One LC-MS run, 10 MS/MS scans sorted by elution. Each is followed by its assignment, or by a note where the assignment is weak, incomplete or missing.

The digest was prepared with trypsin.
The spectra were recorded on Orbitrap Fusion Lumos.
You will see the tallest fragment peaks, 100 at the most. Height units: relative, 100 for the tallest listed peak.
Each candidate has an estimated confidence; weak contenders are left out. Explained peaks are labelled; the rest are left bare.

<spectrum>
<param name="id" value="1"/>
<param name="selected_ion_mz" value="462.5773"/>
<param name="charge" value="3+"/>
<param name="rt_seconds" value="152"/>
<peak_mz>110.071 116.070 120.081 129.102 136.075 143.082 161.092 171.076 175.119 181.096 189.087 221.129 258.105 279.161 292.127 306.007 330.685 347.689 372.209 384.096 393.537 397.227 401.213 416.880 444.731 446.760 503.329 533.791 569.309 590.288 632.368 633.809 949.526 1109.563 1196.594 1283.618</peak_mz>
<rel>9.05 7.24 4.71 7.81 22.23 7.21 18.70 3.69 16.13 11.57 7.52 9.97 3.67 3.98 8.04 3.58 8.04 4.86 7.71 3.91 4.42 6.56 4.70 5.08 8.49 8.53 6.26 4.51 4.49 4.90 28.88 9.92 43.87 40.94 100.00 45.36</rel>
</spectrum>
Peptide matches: unidentified

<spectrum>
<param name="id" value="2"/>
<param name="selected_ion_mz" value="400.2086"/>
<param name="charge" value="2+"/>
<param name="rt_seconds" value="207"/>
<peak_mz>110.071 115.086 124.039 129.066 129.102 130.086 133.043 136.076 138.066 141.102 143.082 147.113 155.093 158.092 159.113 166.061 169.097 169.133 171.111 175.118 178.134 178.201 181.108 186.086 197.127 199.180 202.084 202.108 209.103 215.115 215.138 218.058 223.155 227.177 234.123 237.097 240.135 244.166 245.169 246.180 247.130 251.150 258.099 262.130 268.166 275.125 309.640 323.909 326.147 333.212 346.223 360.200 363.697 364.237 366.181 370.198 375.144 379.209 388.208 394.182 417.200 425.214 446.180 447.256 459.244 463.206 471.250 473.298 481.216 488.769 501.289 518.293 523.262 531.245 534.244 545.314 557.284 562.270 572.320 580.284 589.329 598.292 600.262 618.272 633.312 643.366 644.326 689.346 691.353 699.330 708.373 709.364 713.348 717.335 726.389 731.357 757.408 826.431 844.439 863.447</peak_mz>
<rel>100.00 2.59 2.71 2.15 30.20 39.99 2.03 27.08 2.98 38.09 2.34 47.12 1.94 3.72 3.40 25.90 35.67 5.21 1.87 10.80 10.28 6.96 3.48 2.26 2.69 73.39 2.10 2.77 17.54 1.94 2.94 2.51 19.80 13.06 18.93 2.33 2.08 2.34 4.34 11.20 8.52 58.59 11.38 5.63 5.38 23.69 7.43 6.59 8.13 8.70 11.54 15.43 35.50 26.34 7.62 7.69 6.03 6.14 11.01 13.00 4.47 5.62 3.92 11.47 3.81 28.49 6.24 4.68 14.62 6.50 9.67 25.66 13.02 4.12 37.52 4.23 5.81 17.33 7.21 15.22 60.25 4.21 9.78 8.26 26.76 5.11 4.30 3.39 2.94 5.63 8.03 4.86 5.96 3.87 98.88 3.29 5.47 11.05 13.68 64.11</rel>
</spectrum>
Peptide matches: not identified

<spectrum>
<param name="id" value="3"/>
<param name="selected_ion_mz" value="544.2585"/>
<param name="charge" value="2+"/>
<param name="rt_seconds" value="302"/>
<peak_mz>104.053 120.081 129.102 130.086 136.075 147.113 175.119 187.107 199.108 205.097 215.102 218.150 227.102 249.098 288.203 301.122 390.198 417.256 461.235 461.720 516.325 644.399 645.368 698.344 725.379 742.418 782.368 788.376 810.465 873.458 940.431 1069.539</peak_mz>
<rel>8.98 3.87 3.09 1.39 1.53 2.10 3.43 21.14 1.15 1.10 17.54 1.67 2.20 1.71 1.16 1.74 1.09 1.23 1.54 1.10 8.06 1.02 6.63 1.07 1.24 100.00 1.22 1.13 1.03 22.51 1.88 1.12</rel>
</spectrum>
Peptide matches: no peptide assigned

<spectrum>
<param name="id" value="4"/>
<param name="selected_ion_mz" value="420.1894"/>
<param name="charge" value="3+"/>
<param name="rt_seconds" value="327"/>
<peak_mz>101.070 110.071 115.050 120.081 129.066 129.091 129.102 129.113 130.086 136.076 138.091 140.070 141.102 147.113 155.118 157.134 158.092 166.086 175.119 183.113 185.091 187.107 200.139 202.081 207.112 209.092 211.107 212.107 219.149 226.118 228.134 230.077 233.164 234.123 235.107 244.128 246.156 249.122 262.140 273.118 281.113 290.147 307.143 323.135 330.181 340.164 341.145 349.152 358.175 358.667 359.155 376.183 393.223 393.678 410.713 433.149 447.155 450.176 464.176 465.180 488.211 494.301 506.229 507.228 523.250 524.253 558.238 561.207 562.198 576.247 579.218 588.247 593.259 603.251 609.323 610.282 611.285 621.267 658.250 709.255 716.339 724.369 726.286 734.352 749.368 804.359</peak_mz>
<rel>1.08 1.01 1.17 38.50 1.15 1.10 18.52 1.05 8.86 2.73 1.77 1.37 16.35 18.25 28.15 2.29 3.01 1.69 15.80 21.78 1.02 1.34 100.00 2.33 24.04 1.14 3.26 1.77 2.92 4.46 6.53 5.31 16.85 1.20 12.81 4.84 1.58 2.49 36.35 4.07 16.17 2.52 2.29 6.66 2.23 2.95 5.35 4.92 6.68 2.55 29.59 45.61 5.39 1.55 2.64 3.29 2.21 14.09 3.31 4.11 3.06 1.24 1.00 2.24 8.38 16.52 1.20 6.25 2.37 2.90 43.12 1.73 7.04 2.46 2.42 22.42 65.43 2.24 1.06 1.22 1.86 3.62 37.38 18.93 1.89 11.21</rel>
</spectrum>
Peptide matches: none found

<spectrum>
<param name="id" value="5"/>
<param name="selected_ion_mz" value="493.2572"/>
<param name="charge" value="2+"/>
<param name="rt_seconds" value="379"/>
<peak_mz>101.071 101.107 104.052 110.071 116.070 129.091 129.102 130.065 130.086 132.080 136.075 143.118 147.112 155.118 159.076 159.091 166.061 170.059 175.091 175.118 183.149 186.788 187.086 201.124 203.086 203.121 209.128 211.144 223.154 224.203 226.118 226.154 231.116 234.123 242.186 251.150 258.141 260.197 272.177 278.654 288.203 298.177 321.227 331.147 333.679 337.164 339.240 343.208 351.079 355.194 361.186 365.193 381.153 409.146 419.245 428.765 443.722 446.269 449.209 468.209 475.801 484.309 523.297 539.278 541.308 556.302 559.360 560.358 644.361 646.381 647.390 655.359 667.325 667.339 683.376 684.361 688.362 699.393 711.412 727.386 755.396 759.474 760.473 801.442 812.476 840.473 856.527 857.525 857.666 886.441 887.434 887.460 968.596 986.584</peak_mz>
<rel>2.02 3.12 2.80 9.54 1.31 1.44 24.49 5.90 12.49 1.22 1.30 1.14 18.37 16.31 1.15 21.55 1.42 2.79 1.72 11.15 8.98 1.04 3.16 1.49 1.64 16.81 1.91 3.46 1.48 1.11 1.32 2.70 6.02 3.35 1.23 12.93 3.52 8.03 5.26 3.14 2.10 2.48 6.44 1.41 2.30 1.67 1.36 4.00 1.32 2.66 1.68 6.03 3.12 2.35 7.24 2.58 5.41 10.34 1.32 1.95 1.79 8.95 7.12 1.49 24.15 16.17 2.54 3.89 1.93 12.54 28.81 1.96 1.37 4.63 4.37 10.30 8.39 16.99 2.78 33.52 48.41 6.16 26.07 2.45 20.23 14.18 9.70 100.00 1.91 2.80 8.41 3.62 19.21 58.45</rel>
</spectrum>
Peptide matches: unidentified

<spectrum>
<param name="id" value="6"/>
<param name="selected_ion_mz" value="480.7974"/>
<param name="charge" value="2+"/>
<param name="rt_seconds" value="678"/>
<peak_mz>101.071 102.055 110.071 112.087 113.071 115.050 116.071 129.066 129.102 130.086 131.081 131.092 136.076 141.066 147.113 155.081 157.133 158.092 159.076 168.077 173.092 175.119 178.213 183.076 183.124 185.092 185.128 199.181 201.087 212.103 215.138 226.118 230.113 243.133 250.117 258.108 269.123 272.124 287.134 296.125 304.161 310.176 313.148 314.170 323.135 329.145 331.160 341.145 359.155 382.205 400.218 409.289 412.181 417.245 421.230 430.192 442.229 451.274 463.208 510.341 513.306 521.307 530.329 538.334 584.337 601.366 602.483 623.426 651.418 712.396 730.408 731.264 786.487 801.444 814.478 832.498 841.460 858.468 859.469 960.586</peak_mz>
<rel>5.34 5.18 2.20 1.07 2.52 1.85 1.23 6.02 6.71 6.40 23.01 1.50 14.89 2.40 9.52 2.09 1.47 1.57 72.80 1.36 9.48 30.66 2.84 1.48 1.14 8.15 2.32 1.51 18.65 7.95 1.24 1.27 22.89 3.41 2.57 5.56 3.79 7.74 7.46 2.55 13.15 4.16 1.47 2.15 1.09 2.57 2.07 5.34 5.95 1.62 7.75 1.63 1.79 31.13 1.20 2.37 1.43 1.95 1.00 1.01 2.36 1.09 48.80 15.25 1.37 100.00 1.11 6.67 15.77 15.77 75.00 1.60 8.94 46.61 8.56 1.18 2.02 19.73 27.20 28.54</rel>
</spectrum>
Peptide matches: unknown

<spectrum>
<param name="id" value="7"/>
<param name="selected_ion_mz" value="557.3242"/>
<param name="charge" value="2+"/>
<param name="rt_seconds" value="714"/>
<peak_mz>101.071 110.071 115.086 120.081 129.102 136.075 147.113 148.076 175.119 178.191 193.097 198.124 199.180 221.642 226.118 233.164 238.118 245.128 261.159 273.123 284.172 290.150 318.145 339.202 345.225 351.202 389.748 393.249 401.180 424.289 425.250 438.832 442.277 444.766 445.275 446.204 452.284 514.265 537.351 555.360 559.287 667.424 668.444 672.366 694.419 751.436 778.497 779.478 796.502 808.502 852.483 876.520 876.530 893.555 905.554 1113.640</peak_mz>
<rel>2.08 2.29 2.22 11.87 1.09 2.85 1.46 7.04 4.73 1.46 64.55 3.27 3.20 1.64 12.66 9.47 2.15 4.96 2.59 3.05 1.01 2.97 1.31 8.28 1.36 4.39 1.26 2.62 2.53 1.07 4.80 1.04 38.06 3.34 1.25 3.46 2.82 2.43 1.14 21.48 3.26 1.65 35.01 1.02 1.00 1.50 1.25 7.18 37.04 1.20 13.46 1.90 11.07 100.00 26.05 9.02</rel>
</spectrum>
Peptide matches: not identified

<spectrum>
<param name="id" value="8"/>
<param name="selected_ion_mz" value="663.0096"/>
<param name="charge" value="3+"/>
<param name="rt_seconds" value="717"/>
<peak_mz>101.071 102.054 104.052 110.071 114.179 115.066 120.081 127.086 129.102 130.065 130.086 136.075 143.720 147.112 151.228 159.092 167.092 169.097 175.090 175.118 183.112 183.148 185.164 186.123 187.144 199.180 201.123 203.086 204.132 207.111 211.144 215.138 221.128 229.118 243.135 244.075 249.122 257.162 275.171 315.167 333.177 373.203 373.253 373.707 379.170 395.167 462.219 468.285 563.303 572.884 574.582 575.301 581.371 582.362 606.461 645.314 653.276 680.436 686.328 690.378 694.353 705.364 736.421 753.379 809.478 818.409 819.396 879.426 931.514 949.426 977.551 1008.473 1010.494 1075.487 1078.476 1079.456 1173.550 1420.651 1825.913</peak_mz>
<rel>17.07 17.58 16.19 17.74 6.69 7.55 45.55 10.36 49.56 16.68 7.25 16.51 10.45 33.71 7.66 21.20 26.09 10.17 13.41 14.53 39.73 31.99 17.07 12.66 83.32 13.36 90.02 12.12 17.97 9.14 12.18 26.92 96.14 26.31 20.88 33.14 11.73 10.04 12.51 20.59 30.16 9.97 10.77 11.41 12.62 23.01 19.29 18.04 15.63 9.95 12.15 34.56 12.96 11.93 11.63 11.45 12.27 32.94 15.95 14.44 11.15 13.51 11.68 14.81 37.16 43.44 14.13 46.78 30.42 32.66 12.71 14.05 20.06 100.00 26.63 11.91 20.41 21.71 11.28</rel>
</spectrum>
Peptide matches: not identified

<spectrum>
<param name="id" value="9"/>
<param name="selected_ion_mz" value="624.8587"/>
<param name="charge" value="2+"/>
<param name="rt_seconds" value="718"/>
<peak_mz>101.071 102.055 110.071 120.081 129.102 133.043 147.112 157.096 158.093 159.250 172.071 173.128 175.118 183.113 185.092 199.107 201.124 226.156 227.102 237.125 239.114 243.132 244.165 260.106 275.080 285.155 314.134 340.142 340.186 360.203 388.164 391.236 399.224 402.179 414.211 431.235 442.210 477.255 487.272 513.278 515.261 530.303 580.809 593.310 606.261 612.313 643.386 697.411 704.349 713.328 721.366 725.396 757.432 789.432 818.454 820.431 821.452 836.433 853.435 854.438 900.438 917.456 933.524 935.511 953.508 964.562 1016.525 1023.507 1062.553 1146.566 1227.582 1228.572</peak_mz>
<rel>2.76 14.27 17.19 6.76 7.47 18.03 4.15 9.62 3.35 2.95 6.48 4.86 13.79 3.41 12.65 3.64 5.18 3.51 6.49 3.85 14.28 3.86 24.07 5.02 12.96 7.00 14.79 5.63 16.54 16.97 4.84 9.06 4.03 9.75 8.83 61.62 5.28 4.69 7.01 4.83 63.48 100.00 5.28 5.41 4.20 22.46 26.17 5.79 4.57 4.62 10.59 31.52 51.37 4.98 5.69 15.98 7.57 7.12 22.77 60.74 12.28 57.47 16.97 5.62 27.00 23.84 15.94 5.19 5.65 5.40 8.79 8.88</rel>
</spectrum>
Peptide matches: no confident match

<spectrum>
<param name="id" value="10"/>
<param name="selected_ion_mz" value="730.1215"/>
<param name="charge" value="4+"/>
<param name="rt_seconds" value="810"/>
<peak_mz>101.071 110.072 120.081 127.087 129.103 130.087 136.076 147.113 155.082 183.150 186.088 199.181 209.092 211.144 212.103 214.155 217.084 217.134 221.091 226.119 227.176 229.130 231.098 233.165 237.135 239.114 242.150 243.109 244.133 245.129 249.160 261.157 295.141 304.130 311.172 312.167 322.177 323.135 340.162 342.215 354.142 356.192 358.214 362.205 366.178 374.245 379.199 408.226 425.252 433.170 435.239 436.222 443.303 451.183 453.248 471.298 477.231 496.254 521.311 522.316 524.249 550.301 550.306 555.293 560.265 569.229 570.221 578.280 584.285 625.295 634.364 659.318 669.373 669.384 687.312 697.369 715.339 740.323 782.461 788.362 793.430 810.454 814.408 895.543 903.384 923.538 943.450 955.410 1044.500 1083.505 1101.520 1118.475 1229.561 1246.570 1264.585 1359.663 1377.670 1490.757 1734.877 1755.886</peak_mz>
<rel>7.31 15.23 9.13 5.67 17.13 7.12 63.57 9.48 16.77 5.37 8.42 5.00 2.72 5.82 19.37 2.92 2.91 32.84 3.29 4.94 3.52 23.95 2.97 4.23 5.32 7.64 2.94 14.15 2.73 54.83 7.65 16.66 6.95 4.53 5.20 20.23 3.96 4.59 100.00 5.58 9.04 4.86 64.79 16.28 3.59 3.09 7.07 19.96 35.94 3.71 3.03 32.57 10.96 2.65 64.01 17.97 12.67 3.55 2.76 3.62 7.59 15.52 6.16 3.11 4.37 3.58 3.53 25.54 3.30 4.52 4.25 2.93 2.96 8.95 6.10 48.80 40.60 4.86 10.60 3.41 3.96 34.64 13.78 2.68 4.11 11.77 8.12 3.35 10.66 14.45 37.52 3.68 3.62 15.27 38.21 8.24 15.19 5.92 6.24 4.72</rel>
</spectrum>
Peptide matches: unknown